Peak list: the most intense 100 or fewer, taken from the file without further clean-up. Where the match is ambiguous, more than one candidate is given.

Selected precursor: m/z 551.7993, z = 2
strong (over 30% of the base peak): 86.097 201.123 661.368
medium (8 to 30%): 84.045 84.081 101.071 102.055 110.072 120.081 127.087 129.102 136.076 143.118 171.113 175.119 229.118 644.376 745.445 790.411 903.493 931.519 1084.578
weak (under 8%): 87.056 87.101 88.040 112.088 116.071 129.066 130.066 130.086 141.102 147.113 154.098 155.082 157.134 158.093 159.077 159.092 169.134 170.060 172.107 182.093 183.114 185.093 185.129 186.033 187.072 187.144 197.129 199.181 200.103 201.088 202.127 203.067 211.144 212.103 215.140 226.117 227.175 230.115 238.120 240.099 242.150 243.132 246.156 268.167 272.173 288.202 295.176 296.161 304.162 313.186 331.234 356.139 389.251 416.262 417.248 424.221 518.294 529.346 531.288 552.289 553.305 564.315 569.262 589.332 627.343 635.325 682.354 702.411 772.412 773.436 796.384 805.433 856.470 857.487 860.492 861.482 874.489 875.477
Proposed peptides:
  QALEPFLER 99%
Mods: none
Mass error: +2.0 ppm
Backbone bonds with an ion: 7 of 8
Neutral mass: 1101.584 Da
What each peak is: 84.045 imm(E-H2O) | 86.097 imm(L/I) | 87.101 imm(L/I) 13C | 101.071 a1+ | 102.055 imm(E) | 112.088 imm(R-NH3) | 120.081 imm(F) | 157.134 internal-AL-CO | 158.093 y1-NH3+ | 172.107 a2+ | 175.119 y1+ | 182.093 b2-H2O+ | 185.129 internal-AL | 200.103 b2+ | 215.140 internal-LE-CO | 243.132 internal-LE | 295.176 b3-H2O+ | 296.161 b3-NH3+ | 304.162 y2+ | 313.186 b3+ | 417.248 y3+ | 424.221 b4-H2O+ | 564.315 y4+ | 661.368 y5+ | 790.411 y6+ | 903.493 y7+

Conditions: The sample is from Pseudomonas aeruginosa BWHPSA046. Conditions of this sample: strain: PAO1; material: total cell lysate; extract: streptavidin enrichment of desthiobiotin-clicked proteins. Cleavage enzyme: trypsin. Mass spectrometer: Q Exactive Plus. Fragment peaks have been charge-reduced to 1+ wherever their charge could be determined.